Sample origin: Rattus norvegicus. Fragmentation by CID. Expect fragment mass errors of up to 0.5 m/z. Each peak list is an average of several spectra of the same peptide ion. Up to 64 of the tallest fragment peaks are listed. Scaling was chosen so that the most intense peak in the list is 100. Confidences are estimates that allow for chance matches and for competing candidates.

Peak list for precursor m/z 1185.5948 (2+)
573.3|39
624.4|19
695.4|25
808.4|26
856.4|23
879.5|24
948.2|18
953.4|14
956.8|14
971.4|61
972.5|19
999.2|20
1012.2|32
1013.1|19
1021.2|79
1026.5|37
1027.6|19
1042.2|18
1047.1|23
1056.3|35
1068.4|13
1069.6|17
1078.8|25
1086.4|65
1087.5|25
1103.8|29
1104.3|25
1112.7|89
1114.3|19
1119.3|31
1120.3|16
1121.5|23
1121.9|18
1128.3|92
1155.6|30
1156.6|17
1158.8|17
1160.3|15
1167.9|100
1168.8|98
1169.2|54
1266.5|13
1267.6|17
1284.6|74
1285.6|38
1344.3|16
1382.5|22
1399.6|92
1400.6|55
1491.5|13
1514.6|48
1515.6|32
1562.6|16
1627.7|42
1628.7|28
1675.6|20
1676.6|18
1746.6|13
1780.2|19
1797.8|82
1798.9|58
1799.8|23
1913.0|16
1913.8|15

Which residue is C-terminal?
K, lysine.

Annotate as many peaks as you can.
624.4 is y5; 695.4 is y6; 808.4 is y7; 879.5 is y8; 1026.5 is y9; 1155.6 is y10; 1284.6 is y11; 1399.6 is y12; 1514.6 is y13; 1627.7 is y14; 1797.8 is y16; 1913.0 is y17; 956.8 is y17++; 1021.2 is y18++; 1078.8 is y19++; 1128.3 is y20++; 573.3 is b5; 856.4 is b8; 971.4 is b9; 1086.4 is b10; 1491.5 is b13; 1562.6 is b14; 1675.6 is b15; 1746.6 is b16; 1112.7 is b20++; 1266.5 is y11-H2O; 1267.6 is y11-NH3; 1069.6 is y19-H2O++; 953.4 is b9-H2O; 1068.4 is b10-H2O; 972.5 is b9 iso1; 1027.6 is y9 iso1; 1087.5 is b10 iso1; 1156.6 is y10 iso1; 1285.6 is y11 iso1; 1400.6 is y12 iso1; 1515.6 is y13 iso1; 1628.7 is y14 iso1; 1676.6 is b15 iso1; 1798.9 is y16 iso1; 1913.8 is y17 iso1

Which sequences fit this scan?
DVDKDGLLDDEEFALANHLIK
Estimated confidence: 0.99
Other possibilities: none

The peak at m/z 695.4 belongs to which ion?
m/z: 695.4 | Ion: y6 | Description: the last 6 residues (ANHLIK), charge 1+

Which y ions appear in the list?
y5, y6, y7, y8, y9, y10, y11, y12, y13, y14, y16, y17, y18, y19 and y20.